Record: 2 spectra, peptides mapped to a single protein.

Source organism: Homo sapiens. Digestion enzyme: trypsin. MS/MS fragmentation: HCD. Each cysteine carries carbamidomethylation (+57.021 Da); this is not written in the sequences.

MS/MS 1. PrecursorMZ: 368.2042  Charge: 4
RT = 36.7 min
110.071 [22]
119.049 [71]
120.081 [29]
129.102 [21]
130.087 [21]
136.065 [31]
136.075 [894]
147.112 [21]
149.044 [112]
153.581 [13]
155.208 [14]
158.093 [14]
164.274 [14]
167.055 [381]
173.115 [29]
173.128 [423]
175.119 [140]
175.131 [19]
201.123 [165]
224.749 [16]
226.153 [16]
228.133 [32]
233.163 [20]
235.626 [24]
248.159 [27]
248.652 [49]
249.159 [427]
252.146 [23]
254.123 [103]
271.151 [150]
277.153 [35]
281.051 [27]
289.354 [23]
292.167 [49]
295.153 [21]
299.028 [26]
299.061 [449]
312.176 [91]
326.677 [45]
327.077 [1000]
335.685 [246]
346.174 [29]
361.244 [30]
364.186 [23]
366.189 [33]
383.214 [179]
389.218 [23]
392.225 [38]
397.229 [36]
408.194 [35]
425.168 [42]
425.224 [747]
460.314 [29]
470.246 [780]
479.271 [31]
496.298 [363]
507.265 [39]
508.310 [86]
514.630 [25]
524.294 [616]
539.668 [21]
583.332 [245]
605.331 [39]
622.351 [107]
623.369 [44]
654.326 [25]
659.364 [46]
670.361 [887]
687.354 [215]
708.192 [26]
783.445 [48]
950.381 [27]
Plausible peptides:
1. NRPGVYISLSAHR - high, 99%
Marked peaks: 110.071 (Imm-H), 136.075 (Imm-Y), 158.093 (y_1-NH3), 173.128 (internal IS-CO), 175.119 (y_1), 201.123 (internal IS), 235.626 (y_4++), 249.159 (internal YI-CO), 254.123 (b_2-NH3), 271.151 (b_2), 277.153 (internal YI), 292.167 (y_5++), 295.153 (y_2-NH3), 312.176 (y_2), 326.677 (y_6-H2O++), 335.685 (y_6++), 346.174 (internal YIS-H2O), 364.186 (internal YIS), 366.189 (y_3-NH3), 383.214 (y_3), 392.225 (y_7++), 397.229 (a_4), 408.194 (b_4-NH3), 425.224 (b_4), 470.246 (y_4), 496.298 (a_5), 507.265 (b_5-NH3), 524.294 (b_5), 583.332 (y_5), 659.364 (a_6), 670.361 (y_6), 687.354 (b_6), 783.445 (y_7)

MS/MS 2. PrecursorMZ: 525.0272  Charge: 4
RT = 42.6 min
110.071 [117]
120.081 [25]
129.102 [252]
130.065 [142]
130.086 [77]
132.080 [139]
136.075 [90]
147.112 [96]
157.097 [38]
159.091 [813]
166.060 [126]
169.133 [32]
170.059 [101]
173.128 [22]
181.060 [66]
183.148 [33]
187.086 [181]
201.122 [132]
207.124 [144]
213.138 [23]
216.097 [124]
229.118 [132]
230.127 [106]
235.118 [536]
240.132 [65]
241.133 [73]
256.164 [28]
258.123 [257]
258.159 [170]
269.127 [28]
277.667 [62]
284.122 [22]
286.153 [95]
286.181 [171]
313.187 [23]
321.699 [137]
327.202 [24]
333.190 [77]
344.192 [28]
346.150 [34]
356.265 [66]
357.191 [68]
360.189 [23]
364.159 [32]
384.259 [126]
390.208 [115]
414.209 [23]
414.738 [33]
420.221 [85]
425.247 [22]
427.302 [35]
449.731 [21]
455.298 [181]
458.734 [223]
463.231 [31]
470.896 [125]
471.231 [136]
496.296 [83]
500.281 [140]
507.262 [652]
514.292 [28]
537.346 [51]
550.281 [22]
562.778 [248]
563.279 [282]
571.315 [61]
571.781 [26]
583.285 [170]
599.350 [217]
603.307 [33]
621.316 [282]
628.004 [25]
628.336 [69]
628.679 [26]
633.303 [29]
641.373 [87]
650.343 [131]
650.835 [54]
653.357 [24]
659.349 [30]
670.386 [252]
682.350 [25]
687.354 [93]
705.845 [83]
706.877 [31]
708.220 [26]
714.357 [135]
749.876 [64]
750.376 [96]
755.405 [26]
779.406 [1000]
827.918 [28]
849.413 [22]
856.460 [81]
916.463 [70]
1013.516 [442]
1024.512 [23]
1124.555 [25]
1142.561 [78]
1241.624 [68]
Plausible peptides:
1. SQKVGVAWVEPHPVYSWK - high, 99%
Marked peaks: 110.071 (Imm-H), 129.102 (y_1-H2O), 130.086 (y_1-NH3), 136.075 (Imm-Y), 147.112 (y_1), 157.097 (internal VG), 159.091 (Imm-W), 201.122 (internal VE-CO), 207.124 (internal PH-CO), 216.097 (b_2), 229.118 (internal VE), 230.127 (internal AW-CO), 235.118 (internal PH), 256.164 (internal VGV), 258.123 (internal AW), 258.159 (internal WV-CO), 286.153 (internal WV), 327.202 (internal VGVA), 333.190 (y_2), 344.192 (b_3), 346.150 (internal EPH-H2O), 357.191 (internal VAW), 360.189 (internal PVY), 364.159 (internal EPH), 384.259 (internal KVGV), 390.208 (y_6++), 414.209 (internal GVAW), 420.221 (y_3), 425.247 (b_4-H2O), 449.731 (y_7-H2O++), 458.734 (y_7++), 463.231 (internal VEPH), 500.281 (b_5), 507.262 (y_8++), 562.778 (y_9-H2O++), 563.279 (y_9-H2O++ 13C), 571.781 (y_9++), 583.285 (y_4), 599.350 (b_6), 621.316 (y_10++), 628.004 (y_16+++), 633.303 (internal PVYSW), 650.835 (b_12-H2O++), 653.357 (b_7-NH3), 670.386 (b_7), 682.350 (y_5), 705.845 (y_11-NH3++), 714.357 (y_11++), 749.876 (y_12++), 750.376 (y_12++ 13C), 779.406 (y_6), 827.918 (y_14++), 856.460 (b_8), 916.463 (y_7), 1013.516 (y_8), 1124.555 (y_9-H2O), 1142.561 (y_9), 1241.624 (y_10)

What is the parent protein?
Brain-specific serine protease 4 (PRSS22, Q9GZN4).

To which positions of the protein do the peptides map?
SQKVGVAWVEPHPVYSWK (118-135), NRPGVYISLSAHR (270-282).

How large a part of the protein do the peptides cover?
10%, that is 31 of 317 residues.